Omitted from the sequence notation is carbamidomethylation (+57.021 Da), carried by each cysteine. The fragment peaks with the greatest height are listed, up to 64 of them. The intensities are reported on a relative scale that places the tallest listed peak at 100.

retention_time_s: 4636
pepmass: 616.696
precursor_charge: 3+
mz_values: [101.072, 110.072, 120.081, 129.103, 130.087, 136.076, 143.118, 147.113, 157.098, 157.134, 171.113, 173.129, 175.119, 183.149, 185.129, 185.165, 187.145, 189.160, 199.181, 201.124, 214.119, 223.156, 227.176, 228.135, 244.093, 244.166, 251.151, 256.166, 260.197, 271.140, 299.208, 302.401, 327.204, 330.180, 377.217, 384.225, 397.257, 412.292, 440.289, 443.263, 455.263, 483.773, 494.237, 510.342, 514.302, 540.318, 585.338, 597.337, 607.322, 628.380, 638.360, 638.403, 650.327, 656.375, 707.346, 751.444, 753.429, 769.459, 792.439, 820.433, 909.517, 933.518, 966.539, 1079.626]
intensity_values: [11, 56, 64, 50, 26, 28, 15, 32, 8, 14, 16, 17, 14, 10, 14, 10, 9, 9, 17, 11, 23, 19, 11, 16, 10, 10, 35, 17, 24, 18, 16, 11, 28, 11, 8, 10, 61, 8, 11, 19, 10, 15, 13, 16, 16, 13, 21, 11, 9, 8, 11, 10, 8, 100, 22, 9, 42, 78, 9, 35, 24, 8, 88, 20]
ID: SK(gg)LAAAILGGVDQIHIK (99%)
Formula: C82H142N24O24; Cleavages seen: 14 of 16; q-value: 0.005; Precursor neutral mass: 1847.066 Da; Order not shown by the fragments: S1-K2, G10-V11
Peak labels: b6 (656.38), y9 (966.54), b7 (769.46), y3 (397.26), imm. H (110.07), y1-H2O (129.10), y6 (753.43), internal IH (251.15), y1 (147.11), internal LAAA (327.20), y1-NH3 (130.09), y2 (260.20), y8 (909.52), internal AAA (214.12), b5 (585.34), y10 (1079.63), b3 (443.26), internal IH-CO (223.16), internal IL-CO (199.18), internal LAA (256.17), internal LGG (228.14), internal LG (171.11), b4 (514.30), y4 (510.34), internal LG-CO (143.12), y9²⁺ (483.77), internal LA-CO (157.13), internal LA (185.13), internal DQIH (494.24), y10²⁺ (540.32), b6-H2O (638.36), internal IL (227.18), b2 (330.18), b12-NH3²⁺ (597.34), imm. Q (101.07), y5 (638.40), y8²⁺ (455.26), internal DQ (244.09), b7-H2O (751.44), a6 (628.38), internal GV (157.10), y6²⁺ (377.22)

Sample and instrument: Taxon: Homo sapiens. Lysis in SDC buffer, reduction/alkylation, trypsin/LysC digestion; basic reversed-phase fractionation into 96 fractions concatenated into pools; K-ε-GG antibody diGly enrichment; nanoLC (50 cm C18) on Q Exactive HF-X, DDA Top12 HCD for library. The sample: strain: U2OS; material: cells; treatment: MG132 (proteasome inhibitor); dose: 10 µM; time: 4 h; medium: DMEM with 10% fetal bovine serum; extract: diGly (K-ε-GG) antibody enrichment; fraction: pool P1. Peptides were generated by digestion with trypsin. Fragmented using HCD.